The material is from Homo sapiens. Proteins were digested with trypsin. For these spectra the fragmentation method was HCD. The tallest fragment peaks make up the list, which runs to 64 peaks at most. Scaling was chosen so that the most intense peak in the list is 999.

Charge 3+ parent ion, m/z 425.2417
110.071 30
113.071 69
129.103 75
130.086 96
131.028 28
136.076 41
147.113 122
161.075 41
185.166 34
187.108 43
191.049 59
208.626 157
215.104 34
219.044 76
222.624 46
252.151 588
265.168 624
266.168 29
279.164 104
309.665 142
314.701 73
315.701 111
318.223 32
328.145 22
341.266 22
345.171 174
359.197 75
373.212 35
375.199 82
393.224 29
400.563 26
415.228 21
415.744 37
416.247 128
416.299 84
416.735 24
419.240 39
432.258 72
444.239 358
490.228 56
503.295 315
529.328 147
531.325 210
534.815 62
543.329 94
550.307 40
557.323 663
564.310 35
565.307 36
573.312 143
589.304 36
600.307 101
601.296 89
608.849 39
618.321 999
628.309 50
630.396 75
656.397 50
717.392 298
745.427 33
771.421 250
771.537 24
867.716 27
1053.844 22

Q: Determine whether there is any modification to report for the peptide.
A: No.

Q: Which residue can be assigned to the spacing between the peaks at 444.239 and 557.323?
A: The residue mass of leucine or isoleucine (L/I) is 113.084, which matches the gap of 113.084.

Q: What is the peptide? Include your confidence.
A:
#1 GMRVLVDAREK: high

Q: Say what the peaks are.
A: 129.10 y1-H2O+ | 130.09 y1-NH3+ | 147.11 y1+ | 161.08 a2+ | 187.11 int VD-CO | 215.10 int VD | 222.62 b4++ | 252.15 y4++ | 279.16 b5++ | 309.67 y5++ | 328.15 b3-NH3+ | 345.17 b3+ | 359.20 y6++ | 415.23 y3-NH3+ | 415.74 y7++ | 416.25 a4+ | 419.24 p-H2O+++ | 432.26 y3+ | 444.24 b4+ | 503.30 y4+ | 529.33 a5+ | 534.82 y9-NH3++ | 543.33 y9++ | 557.32 b5+ | 564.31 b10++ | 600.31 y5-H2O+ | 601.30 y5-NH3+ | 608.85 y10++ | 618.32 y5+ | 656.40 b6+ | 717.39 y6+ | 771.42 b7+